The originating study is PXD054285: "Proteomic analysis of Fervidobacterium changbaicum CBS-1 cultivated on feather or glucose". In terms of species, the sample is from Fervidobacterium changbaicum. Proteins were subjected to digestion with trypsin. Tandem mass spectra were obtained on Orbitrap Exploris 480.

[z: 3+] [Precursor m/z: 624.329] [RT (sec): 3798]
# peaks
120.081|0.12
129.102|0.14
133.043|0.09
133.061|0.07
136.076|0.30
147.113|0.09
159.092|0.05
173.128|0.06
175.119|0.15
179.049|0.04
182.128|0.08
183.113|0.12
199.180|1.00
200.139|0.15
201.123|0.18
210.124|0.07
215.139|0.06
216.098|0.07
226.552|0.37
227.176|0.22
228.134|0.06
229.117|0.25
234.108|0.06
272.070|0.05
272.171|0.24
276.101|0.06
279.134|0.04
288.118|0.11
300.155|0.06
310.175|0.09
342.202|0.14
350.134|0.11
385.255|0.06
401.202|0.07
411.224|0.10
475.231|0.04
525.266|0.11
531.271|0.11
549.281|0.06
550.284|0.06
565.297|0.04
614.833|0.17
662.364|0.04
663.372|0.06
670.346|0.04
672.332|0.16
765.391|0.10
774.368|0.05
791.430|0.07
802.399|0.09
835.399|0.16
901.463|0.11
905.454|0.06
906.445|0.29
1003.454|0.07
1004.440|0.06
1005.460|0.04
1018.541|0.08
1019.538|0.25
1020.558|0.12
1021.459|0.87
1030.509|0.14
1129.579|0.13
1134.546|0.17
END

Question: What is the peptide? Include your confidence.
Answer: IDITADIVEVNGRPC(+57.02)AK
Posterior probability: 0.99

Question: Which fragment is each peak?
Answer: y1-H2O 129.102; Imm-C(cam) 133.043; y1 147.113; y2-H2O 200.139; a2 201.123; b2 229.117; b3 342.202; y4 475.231; y10++ 565.297; y12-H2O++ 670.346; y14++ 765.391; y7 802.399; y8 901.463; y9 1030.509; y10 1129.579

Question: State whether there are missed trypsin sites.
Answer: None were missed.